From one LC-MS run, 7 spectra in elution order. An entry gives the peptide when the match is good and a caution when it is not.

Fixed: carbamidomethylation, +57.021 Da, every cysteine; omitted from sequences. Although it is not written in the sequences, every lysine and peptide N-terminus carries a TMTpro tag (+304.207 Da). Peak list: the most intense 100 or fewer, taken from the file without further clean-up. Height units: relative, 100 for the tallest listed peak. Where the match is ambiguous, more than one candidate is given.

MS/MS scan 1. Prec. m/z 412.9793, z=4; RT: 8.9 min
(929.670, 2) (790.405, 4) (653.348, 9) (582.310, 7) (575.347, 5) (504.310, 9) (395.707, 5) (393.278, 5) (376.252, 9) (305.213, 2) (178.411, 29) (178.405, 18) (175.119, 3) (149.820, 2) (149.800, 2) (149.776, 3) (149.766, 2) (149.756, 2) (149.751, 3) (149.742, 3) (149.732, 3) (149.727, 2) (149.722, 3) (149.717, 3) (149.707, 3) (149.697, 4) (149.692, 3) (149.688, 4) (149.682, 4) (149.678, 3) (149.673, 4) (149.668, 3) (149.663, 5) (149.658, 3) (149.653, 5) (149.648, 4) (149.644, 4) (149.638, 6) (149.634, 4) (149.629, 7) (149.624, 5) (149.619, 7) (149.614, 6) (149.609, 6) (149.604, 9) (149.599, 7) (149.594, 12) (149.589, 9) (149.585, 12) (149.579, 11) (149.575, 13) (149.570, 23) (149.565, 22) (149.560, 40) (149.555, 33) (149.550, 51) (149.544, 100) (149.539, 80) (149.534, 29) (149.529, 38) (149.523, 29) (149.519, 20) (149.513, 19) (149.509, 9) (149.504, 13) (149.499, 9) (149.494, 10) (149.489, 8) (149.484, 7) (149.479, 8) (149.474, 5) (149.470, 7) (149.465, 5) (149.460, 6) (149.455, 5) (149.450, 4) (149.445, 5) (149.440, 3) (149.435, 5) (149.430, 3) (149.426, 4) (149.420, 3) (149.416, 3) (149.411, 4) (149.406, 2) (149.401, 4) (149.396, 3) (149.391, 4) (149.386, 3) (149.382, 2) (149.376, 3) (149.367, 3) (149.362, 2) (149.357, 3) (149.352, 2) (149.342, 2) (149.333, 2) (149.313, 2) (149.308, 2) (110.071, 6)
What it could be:
1. AQAAAAAHAAQAHR - 0.60
2. another sequence or form - 0.40
Neutral mass: 1647.888 Da
Annotation:
ion	m/z
y(6)	653.348
b(1)	376.252
b(2)	504.310
y(5)	582.310
imm(H)	110.071
y(7) 2+	395.707
b(3)	575.347
y(7)	790.405
y(1)	175.119
intact tag	305.213

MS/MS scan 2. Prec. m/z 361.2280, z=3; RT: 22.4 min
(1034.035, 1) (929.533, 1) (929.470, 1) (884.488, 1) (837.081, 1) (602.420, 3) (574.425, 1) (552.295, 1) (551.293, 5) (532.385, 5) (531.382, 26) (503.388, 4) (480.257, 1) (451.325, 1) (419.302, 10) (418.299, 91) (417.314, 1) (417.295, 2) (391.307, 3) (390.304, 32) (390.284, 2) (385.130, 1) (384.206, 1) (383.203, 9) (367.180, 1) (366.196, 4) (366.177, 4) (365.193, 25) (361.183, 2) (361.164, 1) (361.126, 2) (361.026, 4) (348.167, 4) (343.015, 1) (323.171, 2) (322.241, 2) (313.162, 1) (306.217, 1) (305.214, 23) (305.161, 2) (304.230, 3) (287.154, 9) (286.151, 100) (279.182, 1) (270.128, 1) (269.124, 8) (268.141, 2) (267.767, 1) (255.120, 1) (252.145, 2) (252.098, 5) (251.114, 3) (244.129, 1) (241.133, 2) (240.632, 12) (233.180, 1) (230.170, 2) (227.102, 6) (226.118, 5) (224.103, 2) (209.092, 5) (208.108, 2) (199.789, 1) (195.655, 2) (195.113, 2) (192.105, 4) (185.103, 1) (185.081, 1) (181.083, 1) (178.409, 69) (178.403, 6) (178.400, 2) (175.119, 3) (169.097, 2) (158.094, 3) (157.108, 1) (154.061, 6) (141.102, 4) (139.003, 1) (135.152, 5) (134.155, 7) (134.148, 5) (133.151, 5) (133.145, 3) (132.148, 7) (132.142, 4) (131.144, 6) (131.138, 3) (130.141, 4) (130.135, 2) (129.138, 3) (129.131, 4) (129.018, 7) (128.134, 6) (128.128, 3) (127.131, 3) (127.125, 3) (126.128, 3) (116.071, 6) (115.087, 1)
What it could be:
1. IIAPPE(-h2o)R - 0.90
Modifications: dehydration on E6
Elemental formula: C44[13C]7H85N11[15N]2O12
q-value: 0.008
Neutral mass: 1080.662 Da
Residues the ladder does not order: none
Annotation:
ion	m/z
y(2)	286.151
b(1)	418.299
a(1)	390.304
b(2)	531.382
y(3)-H2O	365.193
intact tag	305.214
y(4) 2+	240.632
b(1) isotope	419.302
y(2) isotope	287.154
y(3)	383.203
y(2)-NH3	269.124
reporter ion	132.148
reporter ion	134.155
reporter ion	131.144
reporter ion	128.134
y(5)	551.293
int PE(-h2o)	209.092
reporter ion	133.151
b(2) isotope	532.385
reporter ion	134.148
reporter ion	135.152
reporter ion	130.141
reporter ion	129.131
y(3)-H2O isotope	366.196
a(2)	503.388
reporter ion	132.142
y(3)-NH3	366.177
int AP-CO	141.102
y(3) 2+	192.105
reporter ion	127.125
reporter ion	131.138
reporter ion	129.138
reporter ion	128.128
b(3)	602.420
reporter ion	133.145
y(1)-NH3	158.094
y(1)	175.119
reporter ion	127.131
reporter ion	126.128
a(1) isotope	391.307
int PP	195.113
y(2)-H2O	268.141
int AP	169.097
reporter ion	130.135
y(4) 2+ isotope	241.133
intact tag isotope	306.217
y(3) isotope	384.206
y(1)-H2O	157.108
a(3)	574.425
y(4)	480.257
y(2)-NH3 isotope	270.128
y(3)-NH3 isotope	367.180
y(5) isotope	552.295

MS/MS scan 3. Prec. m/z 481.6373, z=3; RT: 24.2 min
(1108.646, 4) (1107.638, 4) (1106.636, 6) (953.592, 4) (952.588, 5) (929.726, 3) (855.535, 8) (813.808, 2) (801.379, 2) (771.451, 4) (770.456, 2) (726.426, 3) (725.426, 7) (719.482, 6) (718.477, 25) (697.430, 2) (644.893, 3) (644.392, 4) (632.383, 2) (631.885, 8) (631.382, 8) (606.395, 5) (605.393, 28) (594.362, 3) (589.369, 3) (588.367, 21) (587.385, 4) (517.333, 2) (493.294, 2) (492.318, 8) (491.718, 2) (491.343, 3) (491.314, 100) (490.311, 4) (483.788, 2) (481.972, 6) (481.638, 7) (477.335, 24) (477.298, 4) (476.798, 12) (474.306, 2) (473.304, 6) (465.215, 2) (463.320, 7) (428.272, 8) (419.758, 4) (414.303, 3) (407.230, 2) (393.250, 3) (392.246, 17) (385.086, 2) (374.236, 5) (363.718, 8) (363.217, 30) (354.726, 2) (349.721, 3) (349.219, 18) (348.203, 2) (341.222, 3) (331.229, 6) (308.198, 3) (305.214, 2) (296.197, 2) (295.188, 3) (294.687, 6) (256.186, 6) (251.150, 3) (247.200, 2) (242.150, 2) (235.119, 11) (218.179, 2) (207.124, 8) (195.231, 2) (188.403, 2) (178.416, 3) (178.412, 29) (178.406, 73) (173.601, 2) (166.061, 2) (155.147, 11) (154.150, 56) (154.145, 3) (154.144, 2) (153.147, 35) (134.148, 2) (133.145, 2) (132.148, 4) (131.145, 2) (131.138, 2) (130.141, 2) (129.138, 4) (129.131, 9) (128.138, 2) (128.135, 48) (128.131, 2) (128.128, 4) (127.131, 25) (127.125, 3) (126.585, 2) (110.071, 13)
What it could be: no reliable match
Neutral mass: 1441.890 Da

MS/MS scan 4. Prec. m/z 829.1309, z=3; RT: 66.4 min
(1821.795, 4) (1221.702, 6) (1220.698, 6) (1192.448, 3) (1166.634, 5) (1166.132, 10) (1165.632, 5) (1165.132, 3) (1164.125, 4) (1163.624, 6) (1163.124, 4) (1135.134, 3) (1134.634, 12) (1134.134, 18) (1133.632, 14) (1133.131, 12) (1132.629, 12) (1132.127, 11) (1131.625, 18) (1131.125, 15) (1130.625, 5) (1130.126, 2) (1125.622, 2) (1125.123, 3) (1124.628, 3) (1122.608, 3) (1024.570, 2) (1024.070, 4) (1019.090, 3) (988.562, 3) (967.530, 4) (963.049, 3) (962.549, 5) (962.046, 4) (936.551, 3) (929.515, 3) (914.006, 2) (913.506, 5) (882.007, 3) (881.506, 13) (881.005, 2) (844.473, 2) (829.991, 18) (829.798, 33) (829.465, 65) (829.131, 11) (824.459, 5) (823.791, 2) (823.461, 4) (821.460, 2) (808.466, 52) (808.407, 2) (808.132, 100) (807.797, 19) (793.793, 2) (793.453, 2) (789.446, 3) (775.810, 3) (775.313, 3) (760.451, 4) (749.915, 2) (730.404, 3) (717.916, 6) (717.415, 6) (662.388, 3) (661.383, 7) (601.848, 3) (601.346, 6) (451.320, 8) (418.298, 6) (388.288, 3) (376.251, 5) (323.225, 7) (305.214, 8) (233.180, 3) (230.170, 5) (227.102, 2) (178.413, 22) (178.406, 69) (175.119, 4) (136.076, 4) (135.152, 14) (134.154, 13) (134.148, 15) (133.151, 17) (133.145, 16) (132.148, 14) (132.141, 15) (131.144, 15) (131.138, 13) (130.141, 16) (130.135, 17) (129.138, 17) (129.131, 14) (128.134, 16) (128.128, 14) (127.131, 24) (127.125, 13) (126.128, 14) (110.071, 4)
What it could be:
1. AIGDVVEGRPELTPIAIM(ox)AGR - 0.90
Modifications: oxidation on M18
Elemental formula: C102[13C]7H186N28[15N]2O33S
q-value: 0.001
Neutral mass: 2484.371 Da
Residues the ladder does not order: I2-D4, V6-E7, G8-R9, P10-T13, P14-A16, I17-G20
Annotation:
ion	m/z
reporter ion	127.131
precursor-CH4SO 3+	807.797
reporter ion	133.151
reporter ion	130.135
reporter ion	129.138
reporter ion	133.145
reporter ion	130.141
reporter ion	128.134
reporter ion	134.148
reporter ion	131.144
reporter ion	132.141
reporter ion	128.128
reporter ion	135.152
reporter ion	129.131
reporter ion	126.128
reporter ion	132.148
reporter ion	134.154
reporter ion	127.125
reporter ion	131.138
precursor 3+	829.131
intact tag	305.214
b(4)	661.383
y(12)-CH4SO isotope	1221.702
y(12)-CH4SO	1220.698
b(9) 2+	601.346
b(16) 2+ isotope	962.549
b(1)	376.251
precursor-NH3 3+	823.461
y(1)	175.119
b(16) 2+	962.046
b(5)	760.451
b(16) 2+ 2nd isotope	963.049
b(9) 2+ isotope	601.848
b(4) isotope	662.388
b(7)	988.562
b(13) 2+	821.460
precursor-NH3 3+ isotope	823.791
y(8)	844.473

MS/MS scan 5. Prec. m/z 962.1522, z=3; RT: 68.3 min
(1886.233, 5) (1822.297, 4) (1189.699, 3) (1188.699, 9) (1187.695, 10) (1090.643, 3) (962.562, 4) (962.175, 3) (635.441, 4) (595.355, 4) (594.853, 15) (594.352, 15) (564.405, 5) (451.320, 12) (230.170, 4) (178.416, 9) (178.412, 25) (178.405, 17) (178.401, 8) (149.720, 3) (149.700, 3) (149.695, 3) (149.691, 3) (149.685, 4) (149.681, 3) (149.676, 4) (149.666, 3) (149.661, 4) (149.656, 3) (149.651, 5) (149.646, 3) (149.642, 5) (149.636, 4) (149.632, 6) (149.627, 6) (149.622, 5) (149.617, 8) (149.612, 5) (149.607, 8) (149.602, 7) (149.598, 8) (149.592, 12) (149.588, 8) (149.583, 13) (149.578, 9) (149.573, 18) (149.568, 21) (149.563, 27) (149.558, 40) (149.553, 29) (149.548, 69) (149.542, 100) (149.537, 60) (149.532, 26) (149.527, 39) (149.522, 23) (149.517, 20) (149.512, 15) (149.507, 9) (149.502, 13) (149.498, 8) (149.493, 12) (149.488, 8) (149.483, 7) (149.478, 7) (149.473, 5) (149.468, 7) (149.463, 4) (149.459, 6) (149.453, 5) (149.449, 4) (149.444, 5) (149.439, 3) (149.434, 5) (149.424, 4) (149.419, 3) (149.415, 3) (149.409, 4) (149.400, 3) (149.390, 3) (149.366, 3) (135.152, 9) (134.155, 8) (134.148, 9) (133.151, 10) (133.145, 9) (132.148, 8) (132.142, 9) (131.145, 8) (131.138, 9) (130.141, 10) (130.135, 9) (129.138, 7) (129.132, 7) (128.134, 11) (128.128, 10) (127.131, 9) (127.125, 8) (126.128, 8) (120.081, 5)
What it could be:
1. LM(ox)CTGSQ(deam)TFDSFPPETQALK via the M+1 peak - 0.35
2. LM(ox)CTGSQTFDSFPPETQALK via the M+2 peak - 0.20
3. another sequence or form - 0.45
Either deamidation, or the instrument picked a heavier isotope.
Neutral mass: 2883.435 Da (M+1 peak)
Annotation for the leading candidate:
ion	m/z
y(8) 2+ isotope	594.853
y(8) 2+	594.352
y(1)	451.320
reporter ion	128.134
reporter ion	128.128
y(8)	1187.695
reporter ion	130.141
reporter ion	133.151
reporter ion	131.138
y(8) isotope	1188.699
reporter ion	127.131
reporter ion	132.142
reporter ion	135.152
reporter ion	133.145
reporter ion	130.135
reporter ion	134.148
reporter ion	132.148
reporter ion	134.155
reporter ion	126.128
reporter ion	131.145
reporter ion	127.125
reporter ion	129.132
reporter ion	129.138
y(2)	564.405
imm(F)	120.081
y(3)	635.441
y(8) 2+ 2nd isotope	595.355
y(7)	1090.643
y(8) 2nd isotope	1189.699

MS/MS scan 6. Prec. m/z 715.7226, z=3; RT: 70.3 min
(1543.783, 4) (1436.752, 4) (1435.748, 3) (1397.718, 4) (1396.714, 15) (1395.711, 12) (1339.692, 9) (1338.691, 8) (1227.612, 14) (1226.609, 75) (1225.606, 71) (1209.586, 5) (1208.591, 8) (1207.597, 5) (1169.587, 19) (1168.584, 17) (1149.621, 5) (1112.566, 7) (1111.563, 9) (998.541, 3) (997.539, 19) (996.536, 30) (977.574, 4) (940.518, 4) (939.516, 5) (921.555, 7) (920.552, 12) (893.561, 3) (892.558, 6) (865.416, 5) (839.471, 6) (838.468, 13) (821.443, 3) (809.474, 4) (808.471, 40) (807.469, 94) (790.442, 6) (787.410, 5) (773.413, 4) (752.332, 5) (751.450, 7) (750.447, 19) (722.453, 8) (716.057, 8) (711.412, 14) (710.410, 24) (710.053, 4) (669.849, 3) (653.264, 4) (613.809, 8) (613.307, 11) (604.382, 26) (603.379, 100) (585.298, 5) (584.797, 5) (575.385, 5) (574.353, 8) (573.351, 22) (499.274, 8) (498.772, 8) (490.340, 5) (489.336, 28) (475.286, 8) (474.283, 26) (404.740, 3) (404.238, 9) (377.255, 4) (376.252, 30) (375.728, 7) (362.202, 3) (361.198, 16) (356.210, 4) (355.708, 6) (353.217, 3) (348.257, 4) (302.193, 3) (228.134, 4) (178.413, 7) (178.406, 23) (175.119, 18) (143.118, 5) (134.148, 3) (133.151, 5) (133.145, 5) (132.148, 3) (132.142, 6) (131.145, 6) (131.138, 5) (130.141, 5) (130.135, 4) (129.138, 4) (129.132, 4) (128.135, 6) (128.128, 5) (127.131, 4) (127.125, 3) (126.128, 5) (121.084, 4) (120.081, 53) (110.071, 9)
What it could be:
1. ALNFGIGGDGTQHVLWR - 0.99
Modifications: only the fixed ones
Elemental formula: C91[13C]7H150N26[15N]2O26
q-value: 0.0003
Neutral mass: 2144.146 Da
Residues the ladder does not order: none
Annotation:
ion	m/z
b(3)	603.379
b(5)	807.469
y(11) isotope	1226.609
y(11)	1225.606
imm(F)	120.081
b(5) isotope	808.471
y(8)	996.536
b(1)	376.252
b(2)	489.336
b(3) isotope	604.382
y(3)	474.283
y(5)	710.410
y(4)	573.351
y(10) isotope	1169.587
b(4)	750.447
y(8) isotope	997.539
y(1)	175.119
y(10)	1168.584
y(2)	361.198
y(13) isotope	1396.714
y(11) 2nd isotope	1227.612
y(5) isotope	711.412
y(6)	838.468
b(6)	920.552
y(13)	1395.711
y(11) 2+	613.307
y(9)	1111.563
imm(H)	110.071
y(12) isotope	1339.692
y(8) 2+ isotope	499.274
y(11)-NH3	1208.591
y(11) 2+ isotope	613.809
y(8) 2+	498.772
y(4) isotope	574.353
y(3) isotope	475.286
a(4)	722.453
y(12)	1338.691
y(9) isotope	1112.566
b(6) isotope	921.555
b(4) isotope	751.450
a(6)	892.558
y(6) isotope	839.471
reporter ion	131.145
y(5) 2+	355.708
reporter ion	132.142
b(5)-NH3	790.442
reporter ion	128.135
reporter ion	133.151
b(2) isotope	490.340
y(7)	939.516
y(11)-NH3 isotope	1209.586
reporter ion	128.128
reporter ion	130.141
reporter ion	133.145
reporter ion	126.128
y(11)-H2O	1207.597
a(3)	575.385
y(10) 2+	584.797
reporter ion	131.138
y(10) 2+ isotope	585.298
b(9)	1149.621
a(1)	348.257
b(7)	977.574
y(7) isotope	940.518
reporter ion	129.132
reporter ion	127.131
y(5) 2+ isotope	356.210
reporter ion	129.138
b(5) 2nd isotope	809.474
reporter ion	130.135
imm(F) isotope	121.084
y(13) 2nd isotope	1397.718
precursor-NH3 3+	710.053
b(12) isotope	1436.752
b(1) isotope	377.255
int LN	228.134
y(6)-NH3	821.443
b(12)	1435.748
y(8) 2nd isotope	998.541
y(12) 2+	669.849
reporter ion	127.125
reporter ion	132.148
a(6) isotope	893.561
reporter ion	134.148
y(2) isotope	362.202

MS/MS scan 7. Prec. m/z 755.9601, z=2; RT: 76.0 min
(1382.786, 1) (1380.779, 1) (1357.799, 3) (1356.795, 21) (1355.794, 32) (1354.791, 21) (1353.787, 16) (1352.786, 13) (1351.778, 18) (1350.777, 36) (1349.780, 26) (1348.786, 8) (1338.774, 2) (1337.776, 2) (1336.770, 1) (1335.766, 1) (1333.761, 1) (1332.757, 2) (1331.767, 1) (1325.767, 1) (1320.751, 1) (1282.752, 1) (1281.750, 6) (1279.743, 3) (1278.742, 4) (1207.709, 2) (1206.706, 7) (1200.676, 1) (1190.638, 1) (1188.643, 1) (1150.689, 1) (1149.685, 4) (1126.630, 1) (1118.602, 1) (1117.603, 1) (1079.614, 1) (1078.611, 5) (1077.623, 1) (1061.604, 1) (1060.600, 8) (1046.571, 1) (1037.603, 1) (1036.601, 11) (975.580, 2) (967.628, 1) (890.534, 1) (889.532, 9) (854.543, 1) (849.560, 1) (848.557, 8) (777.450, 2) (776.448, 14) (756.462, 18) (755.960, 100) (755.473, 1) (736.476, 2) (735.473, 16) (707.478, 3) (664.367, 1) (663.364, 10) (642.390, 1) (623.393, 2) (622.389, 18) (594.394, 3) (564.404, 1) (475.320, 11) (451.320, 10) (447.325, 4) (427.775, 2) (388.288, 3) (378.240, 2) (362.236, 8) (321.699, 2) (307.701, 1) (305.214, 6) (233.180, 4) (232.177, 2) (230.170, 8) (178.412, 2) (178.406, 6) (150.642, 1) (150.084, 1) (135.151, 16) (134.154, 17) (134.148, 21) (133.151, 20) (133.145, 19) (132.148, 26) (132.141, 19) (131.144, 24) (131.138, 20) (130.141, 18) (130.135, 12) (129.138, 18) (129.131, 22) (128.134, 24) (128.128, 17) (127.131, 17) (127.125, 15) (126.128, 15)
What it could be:
1. GLFIID(-h2o)DK - 0.45
2. GLFIIDD(-h2o)K - 0.45
Positional isomers that this scan does not fully resolve.
Neutral mass: 1509.906 Da
Annotation for the leading candidate:
ion	m/z
precursor 2+	755.960
reporter ion	132.148
reporter ion	131.144
reporter ion	128.134
reporter ion	129.131
reporter ion	134.148
reporter ion	133.151
reporter ion	131.138
reporter ion	132.141
reporter ion	133.145
precursor 2+ isotope	756.462
reporter ion	130.141
b(3)	622.389
reporter ion	129.138
reporter ion	127.131
reporter ion	134.154
reporter ion	128.128
b(4)	735.473
reporter ion	135.151
reporter ion	126.128
reporter ion	127.125
y(4)	776.448
reporter ion	130.135
y(6)	1036.601
b(2)	475.320
y(1)	451.320
y(3)	663.364
y(5)	889.532
b(1)	362.236
b(5)	848.557
b(7)	1060.600
intact tag	305.214
a(2)	447.325
y(7)	1149.685
a(4)	707.478
a(3)	594.394
b(4) isotope	736.476
b(3) isotope	623.393
y(4) isotope	777.450
y(6) isotope	1037.603
b(7) isotope	1061.604
y(5) isotope	890.534
b(5) isotope	849.560
y(3) isotope	664.367
y(7) isotope	1150.689

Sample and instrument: The sample originates from Homo sapiens. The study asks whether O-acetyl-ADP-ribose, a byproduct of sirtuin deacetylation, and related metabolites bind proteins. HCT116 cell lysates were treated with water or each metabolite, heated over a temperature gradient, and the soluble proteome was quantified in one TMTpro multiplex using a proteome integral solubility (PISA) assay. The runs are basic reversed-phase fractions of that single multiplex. The sample: strain: HCT116; material: cell lysate; extract: soluble fraction after 48-58 °C heat gradient; multiplexed treatments: water control, O-acetyl-ADP-ribose, ADP-ribose, nicotinamide, NAD, AMP (1 mM each). Enzymatic digestion was performed using trypsin. Tandem mass spectra were obtained on Orbitrap Fusion Lumos by means of HCD fragmentation.